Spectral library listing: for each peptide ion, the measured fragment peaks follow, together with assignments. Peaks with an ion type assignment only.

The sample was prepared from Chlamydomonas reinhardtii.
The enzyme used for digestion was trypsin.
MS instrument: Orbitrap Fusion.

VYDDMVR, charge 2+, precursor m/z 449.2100
136.076(72) = imm(Y)
158.092(3) = y1-17
175.119(20) = y1
235.144(60) = a2
257.160(6) = y2-17
263.138(8) = b2
274.187(7) = y2
362.101(10) = int(DDM)
388.199(4) = y3-17
394.124(6) = int(YDD)
405.227(32) = y3
520.254(38) = y4
617.269(4) = y5-18
635.281(100) = y5
780.334(3) = y6-18
798.345(67) = y6
Reliability: high

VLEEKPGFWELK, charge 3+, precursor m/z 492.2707
120.081(66) = imm(F)
129.102(92) = y1-18
130.086(15) = y1-17
147.113(22) = y1
177.102(89) = int(GF-28)
185.165(80) = a2
205.097(12) = int(GF)
213.159(15) = b2
215.139(16) = int(LE-28)
243.134(12) = int(LE)
260.196(21) = y2
302.150(11) = int(PGF)
371.227(7) = y3-18
372.176(8) = int(LEE)
438.735(9) = y7(2+)
502.781(15) = y8(2+)
567.303(12) = y9(2+)
575.320(9) = y4
617.272(14) = int(PGFWE)
622.819(76) = y10-18(2+)
631.823(34) = y10(2+)
688.366(60) = y11(2+)
730.356(10) = int(PGFWEL)
876.461(100) = y7
1133.596(7) = y9
Reliability: high

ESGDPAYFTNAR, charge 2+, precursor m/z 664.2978
141.102(14) = int(PA-28)
169.097(24) = int(PA)
175.117(9) = y1
199.071(12) = b2-18
371.120(10) = b4-18
461.247(15) = y4
470.235(30) = y8(2+)
608.313(61) = y5
771.376(53) = y6
842.400(14) = y7
939.467(100) = y8
Reliability: high